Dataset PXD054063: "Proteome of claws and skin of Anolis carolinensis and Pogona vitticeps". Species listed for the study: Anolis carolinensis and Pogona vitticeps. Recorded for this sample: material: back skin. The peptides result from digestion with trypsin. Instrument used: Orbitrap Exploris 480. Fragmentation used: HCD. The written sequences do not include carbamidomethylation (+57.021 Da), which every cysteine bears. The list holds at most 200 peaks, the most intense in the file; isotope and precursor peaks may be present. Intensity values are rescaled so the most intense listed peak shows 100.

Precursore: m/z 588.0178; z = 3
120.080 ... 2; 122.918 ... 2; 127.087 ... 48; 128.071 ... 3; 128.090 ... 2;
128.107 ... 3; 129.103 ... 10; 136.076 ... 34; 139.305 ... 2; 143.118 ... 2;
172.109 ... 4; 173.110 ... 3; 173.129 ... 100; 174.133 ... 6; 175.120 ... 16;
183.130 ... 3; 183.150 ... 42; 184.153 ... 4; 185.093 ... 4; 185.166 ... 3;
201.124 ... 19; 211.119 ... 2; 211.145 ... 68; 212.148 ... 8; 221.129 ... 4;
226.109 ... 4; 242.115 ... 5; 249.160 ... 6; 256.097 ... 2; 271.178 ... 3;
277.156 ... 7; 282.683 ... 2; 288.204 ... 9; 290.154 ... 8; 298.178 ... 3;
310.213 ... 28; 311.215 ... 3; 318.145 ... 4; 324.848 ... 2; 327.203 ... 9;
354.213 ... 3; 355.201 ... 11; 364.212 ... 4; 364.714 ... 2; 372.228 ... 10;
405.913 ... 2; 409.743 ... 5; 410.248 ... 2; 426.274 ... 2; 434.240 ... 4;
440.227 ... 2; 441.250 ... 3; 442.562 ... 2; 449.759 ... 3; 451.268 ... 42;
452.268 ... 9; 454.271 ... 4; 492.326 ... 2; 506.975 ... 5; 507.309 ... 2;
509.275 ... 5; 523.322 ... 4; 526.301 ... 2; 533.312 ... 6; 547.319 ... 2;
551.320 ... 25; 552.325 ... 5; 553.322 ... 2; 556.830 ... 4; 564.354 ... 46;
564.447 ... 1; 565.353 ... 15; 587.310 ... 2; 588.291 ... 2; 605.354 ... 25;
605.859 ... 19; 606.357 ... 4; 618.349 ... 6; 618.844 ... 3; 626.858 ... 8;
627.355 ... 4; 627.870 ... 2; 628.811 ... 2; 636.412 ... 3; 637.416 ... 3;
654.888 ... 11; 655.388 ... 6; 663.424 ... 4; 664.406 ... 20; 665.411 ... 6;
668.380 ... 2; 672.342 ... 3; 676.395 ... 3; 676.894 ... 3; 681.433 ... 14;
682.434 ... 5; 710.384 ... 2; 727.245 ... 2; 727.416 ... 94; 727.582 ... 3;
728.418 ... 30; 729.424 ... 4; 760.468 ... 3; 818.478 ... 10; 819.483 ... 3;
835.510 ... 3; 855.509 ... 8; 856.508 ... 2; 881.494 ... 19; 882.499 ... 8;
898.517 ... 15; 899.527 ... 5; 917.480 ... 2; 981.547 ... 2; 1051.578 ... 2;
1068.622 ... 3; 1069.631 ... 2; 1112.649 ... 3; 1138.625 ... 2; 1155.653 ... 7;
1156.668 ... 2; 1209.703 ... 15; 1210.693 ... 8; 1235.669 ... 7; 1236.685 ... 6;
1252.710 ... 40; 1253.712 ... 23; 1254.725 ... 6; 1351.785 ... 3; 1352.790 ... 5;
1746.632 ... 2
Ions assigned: 175.120 -> y1 +R, 288.204 -> y2 +L, 451.268 -> y3 +Y, 564.354 -> y4 +L, 282.683 -> y4^2, 727.416 -> y5 +Y, 364.212 -> y5^2, 898.517 -> y6 +K[Carbamyl], 449.759 -> y6^2, 1068.622 -> y8 +GI, 1155.653 -> y9 +S, 1252.710 -> y10 +P, 626.858 -> y10^2, 1351.785 -> y11 +V, 676.395 -> y11^2, 201.124 -> b2 +SL, 298.178 -> b3 +P, 271.178 -> y2-17, 434.240 -> y3-17, 547.319 -> y4-17, 710.384 -> y5-17, 881.494 -> y6-17, 441.250 -> y6-17^2, 526.301 -> y8-17^2, 1138.625 -> y9-17, 1235.669 -> y10-17, 618.349 -> y10-17^2, 492.326 -> b5-18, 173.129 -> a2, 183.150 -> LP-28 internal, 185.093 -> PS internal, 211.145 -> LP internal, 242.115 -> PSG internal, 249.160 -> YL-28 internal, 277.156 -> YL internal, 310.213 -> PIV internal, 355.201 -> PSGI internal, 551.320 -> PIVPSG internal, 136.076 -> imm(Y), 174.133 -> a2 isotope, 184.153 -> LP-28 internal isotope, 212.148 -> LP internal isotope, 311.215 -> PIV internal isotope, 364.714 -> y5^2 isotope, 452.268 -> y3 isotope, 552.325 -> PIVPSG internal isotope, 565.353 -> y4 isotope, 627.355 -> y10^2 isotope, 676.894 -> y11^2 isotope, 728.418 -> y5 isotope, 729.424 -> y5 2nd isotope, 882.499 -> y6-17 isotope, 899.527 -> y6 isotope, 1069.631 -> y8 isotope, 1253.712 -> y10 isotope, 1254.725 -> y10 2nd isotope, 1352.790 -> y11 isotope
Plausible peptides: {"SLPIVPSGIK[Carbamyl]YLYLR": "probable, 90%"}
Error: +7.2 ppm; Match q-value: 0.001; Measured neutral mass: 1761.032 Da; Stretches of unproven order: S1-L2, G8-I9